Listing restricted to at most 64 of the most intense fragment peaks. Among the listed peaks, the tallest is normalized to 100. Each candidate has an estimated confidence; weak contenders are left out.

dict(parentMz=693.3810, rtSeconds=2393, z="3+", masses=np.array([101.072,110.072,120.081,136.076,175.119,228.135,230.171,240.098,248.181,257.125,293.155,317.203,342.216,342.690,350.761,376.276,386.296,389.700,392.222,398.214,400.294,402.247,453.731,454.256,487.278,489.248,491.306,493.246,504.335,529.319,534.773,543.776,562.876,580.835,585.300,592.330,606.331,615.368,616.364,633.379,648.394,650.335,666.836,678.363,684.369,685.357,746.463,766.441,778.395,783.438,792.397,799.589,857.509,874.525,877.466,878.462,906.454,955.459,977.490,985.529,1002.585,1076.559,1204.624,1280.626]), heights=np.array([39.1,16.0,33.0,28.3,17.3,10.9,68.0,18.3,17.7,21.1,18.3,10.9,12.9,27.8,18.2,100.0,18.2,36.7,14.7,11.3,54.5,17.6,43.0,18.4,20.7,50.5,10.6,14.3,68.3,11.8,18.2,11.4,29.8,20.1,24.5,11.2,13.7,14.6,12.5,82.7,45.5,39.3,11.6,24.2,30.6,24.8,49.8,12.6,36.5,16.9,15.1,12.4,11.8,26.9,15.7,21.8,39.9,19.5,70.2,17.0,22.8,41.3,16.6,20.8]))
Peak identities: 376.276: y1, 504.335: y2, 633.379: y3, 746.463: y4, 874.525: y5, 1002.585: y6, 650.335: b3, 778.395: b4, 906.454: b5, 977.490: b6, 1076.559: b7, 1204.624: b8, 615.368: y3-H2O, 878.462: a5, 101.072: immonium Q, 136.076: immonium Y, 230.171: cleaved tag
Likeliest peptide: [TMT6plex]-QEYQQAVQQLEQK[TMT6plex] - secure
Mods: a TMT 6/10/11-plex tag on the N-terminus and a TMT 6/10/11-plex tag on K13; Theoretical neutral mass: 2077.1210 Da; Intensity explained: 44%; Bonds covered: 10 of 12; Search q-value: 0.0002; Order not fixed by the main ion series: Q1-Y3
Likely also present: [TMT6plex]-K[TMT6plex]LVPLDYGEDDK[TMT6plex], 3+, precursor 693.74. Ions: 491.306: y2, 606.331: y3, 792.397: y5, 955.459: y6, 1280.626: y9

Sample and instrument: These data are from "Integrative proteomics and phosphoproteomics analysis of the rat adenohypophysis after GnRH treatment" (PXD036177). Sample source (organism): Rattus norvegicus. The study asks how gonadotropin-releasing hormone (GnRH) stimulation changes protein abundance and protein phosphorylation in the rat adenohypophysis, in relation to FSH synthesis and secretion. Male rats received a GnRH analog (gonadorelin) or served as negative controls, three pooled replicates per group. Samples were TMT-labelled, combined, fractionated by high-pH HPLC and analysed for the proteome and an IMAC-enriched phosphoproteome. Conditions of this sample: material: adenohypophysis; multiplexed conditions: negative control and GnRH (gonadorelin) treated. Proteins were cut into peptides with trypsin. Precursors were fragmented using HCD; instrument: Q Exactive HF.